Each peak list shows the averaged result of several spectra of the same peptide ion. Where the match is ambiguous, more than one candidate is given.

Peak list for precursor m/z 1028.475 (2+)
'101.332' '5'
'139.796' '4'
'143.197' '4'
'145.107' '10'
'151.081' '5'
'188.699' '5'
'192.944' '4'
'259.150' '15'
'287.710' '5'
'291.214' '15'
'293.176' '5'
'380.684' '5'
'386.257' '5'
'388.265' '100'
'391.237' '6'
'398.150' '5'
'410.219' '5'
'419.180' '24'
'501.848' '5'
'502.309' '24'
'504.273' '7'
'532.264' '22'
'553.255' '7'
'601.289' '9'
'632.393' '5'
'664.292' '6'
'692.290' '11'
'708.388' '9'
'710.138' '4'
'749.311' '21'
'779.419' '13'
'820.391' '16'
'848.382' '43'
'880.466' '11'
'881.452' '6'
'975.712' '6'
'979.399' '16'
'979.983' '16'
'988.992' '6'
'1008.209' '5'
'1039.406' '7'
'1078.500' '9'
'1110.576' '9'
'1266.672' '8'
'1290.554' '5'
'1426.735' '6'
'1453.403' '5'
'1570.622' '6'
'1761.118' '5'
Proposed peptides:
* (itraq4)-NC(cam)LC(cam)GVMVTAS(ph)HNPK(itraq4) (prob. 95%)
Modifications: an iTRAQ 4-plex tag on the N-terminus, carbamidomethylation on C2, carbamidomethylation on C4, phosphorylation on S11 and an iTRAQ 4-plex tag on K15; Elemental formula: C76[13C]6H139N24[15N]2O27PS3; Theoretical neutral mass: 2054.9345 Da; Backbone bonds with an ion: 10 of 14
Fragment assignments:
145.107: whole tag
259.150: b1
291.214: y1
388.265: y2
419.180: b2
502.309: y3
504.273: a3
532.264: b3
664.292: a4
692.290: b4
708.388: y5-H3PO4
749.311: b5
779.419: y6-H3PO4
820.391: a6
848.382: b6
880.466: y7-H3PO4
1078.500: b8
1110.576: y9-H3PO4
1266.672: y11-H3PO4

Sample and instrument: The sample under study is from Plasmodium falciparum. The experiment used HCD for fragmentation.